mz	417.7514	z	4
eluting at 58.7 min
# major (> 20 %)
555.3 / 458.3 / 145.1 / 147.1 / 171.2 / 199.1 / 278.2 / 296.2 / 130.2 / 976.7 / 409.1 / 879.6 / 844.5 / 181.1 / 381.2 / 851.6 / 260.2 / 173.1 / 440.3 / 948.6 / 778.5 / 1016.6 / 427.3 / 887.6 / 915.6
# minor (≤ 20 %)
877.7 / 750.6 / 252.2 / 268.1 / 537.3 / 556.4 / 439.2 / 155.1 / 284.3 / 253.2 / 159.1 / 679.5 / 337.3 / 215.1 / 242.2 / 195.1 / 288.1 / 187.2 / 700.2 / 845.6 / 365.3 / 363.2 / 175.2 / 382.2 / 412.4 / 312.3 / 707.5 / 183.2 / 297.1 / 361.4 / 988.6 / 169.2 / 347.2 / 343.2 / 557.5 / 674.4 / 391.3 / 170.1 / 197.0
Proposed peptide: PTAGLLRPAVHPPTIK, confident, 99%
Mods: none
Error: -7.0 ppm
Matched intensity: 41%
Backbone bonds with an ion: 10 of 15
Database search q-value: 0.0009
Protein: 60S ribosomal protein L13 (AB1Y20_017154, A0AB34IBJ8)
What each peak is: y1 147.1 | a2 171.2 | b2-H2O or y3²⁺ 181.1 | b2 199.1 | a3 or y2-H2O 242.2 | b3-H2O 252.2 | y2 260.2 | y5²⁺ 278.2 | y3 361.4 | b9²⁺ 439.2 | b5 440.3 | y4 458.3 | y5 555.3 | y5 13C 556.4 | y13²⁺ 700.2 | b10 976.7

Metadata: Biological source: Prymnesium parvum. Conditions of this sample: strain: 12B1; material: lyophilized cell pellet; extract: tryptic peptides (urea/SDS lysate). Proteins were cut into peptides with trypsin. MS instrument: Orbitrap Fusion | fragmentation: HCD. MS2 resolution: low (0.5 m/z tolerance).